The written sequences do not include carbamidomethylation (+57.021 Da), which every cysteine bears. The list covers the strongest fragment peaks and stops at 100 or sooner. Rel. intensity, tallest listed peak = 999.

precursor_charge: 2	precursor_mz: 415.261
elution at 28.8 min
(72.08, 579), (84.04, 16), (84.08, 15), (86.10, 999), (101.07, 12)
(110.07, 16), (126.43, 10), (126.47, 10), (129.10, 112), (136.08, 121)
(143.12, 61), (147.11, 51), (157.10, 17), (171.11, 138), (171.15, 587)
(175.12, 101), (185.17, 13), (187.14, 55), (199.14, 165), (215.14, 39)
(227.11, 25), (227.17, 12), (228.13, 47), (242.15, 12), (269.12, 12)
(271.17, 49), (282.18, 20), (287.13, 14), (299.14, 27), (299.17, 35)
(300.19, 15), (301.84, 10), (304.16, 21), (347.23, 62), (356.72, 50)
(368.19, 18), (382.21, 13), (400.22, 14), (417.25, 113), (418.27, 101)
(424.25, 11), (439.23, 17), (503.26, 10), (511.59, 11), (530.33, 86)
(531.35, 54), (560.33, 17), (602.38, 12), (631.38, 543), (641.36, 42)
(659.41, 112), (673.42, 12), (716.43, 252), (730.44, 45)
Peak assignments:
ion	m/z
y1	147.11
y3	347.23
y4	418.27
y5	531.35
y6	602.38
y7	659.41
y8	716.43
b2	171.11
b3	228.13
b4	299.17
y1-H2O	129.10
a2	143.12
a4	271.17
int GAI	242.15
imm K-NH3	84.08
imm L/I	86.10
Candidate: LGGAIASLK, probability 98%
Modifications: none; Formula: C37H68N10O11; Calculated monoisotopic mass: 828.5069 Da; Explained intensity: 42%; Cleavages seen: 7 of 8; Protein: Cytochrome b5 heme-binding domain-containing protein (SMACR_08743, A0A8S9A0V0); Organism: Sordaria macrospora; Order not shown by the fragments: S7-L8

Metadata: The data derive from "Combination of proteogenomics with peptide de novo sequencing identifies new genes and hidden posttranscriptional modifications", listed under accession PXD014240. Source organism: Sordaria macrospora. Protease for the digest: trypsin.